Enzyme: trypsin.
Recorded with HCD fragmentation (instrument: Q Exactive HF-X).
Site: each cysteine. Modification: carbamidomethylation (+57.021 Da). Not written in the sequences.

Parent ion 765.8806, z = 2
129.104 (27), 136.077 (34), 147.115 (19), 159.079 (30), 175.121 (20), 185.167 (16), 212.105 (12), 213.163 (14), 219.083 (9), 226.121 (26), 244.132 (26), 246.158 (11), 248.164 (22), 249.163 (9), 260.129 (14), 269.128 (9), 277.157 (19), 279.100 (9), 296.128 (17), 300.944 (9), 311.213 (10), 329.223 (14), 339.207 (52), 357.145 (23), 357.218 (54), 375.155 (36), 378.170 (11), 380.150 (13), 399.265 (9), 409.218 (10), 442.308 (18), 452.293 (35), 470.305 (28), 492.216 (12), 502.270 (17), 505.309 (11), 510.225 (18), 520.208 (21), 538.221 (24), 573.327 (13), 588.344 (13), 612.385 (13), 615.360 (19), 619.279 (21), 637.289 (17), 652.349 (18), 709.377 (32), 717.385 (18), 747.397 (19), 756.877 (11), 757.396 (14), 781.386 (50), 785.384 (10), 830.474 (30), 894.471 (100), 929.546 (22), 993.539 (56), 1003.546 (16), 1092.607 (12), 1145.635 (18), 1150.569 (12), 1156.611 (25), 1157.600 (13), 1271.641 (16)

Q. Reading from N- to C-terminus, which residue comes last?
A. K, lysine.

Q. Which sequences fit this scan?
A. TGTDYVIEM[+15.9949]SGITK - high

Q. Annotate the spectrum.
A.
129.104 → y1-H2O
136.077 → Imm-Y
147.115 → y1
159.079 → b2
248.164 → y2
260.129 → b3
357.145 → b4-H2O
375.155 → b4
378.170 → internal DYV
380.150 → internal TDY
505.309 → y5
510.225 → a5
520.208 → b5-H2O
538.221 → b5
588.344 → y6-CH4SO
619.279 → b6-H2O
637.289 → b6
717.385 → y7-CH4SO
756.877 → precursor-H2O++
781.386 → y7
830.474 → y8-CH4SO
894.471 → y8
929.546 → y9-CH4SO
993.539 → y9
1092.607 → y10-CH4SO
1156.611 → y10
1271.641 → y11